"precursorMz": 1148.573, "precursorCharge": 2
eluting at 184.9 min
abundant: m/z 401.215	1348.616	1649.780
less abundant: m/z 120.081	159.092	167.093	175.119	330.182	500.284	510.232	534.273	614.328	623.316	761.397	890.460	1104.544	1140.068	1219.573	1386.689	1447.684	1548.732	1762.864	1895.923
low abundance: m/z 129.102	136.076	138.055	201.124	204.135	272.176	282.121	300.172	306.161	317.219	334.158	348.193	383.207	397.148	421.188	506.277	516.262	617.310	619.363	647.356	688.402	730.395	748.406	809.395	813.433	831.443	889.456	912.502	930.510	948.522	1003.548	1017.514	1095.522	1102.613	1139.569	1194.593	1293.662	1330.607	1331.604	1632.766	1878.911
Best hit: LSFWLTTVEDSQQFNVPER (0.99)
Calculated mass: 2295.1172 Da
Matched intensity: 83%
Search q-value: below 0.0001
Neutral mass: 2295.131 Da
Order not shown by the fragments: L1-S2, P17-E18
Marked peaks:
175.119,y1
401.215,y3
500.284,y4
614.328,y5
761.397,y6
889.456,y7
1017.514,y8
1104.544,y9
1219.573,y10
1348.616,y11
1447.684,y12
1548.732,y13
1649.780,y14
1762.864,y15
201.124,b2
348.193,b3
534.273,b4
647.356,b5
748.406,b6
948.522,b8
1895.923,b16
383.207,y3-18
1330.607,y11-18
1632.766,y14-17
330.182,b3-18
516.262,b4-18
730.395,b6-18
831.443,b7-18
930.510,b8-18
1878.911,b16-17
506.277,a4
619.363,a5
1139.569,prec-18^2
272.176,internal WL-28
300.172,internal WL
306.161,internal FW-28
334.158,internal FW
421.188,internal SFW
120.081,imm F
159.092,imm W
890.460,y7 13C
1140.068,prec-18^2 13C
1331.604,y11-18 13C

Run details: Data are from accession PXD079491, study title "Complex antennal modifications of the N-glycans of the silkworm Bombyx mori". Organism of origin: Bombyx mori. The sample: extract: HILIC glycopeptide enrichment, trypsin in-solution digest. The protease used was trypsin. Instrument: Q Exactive HF, HCD.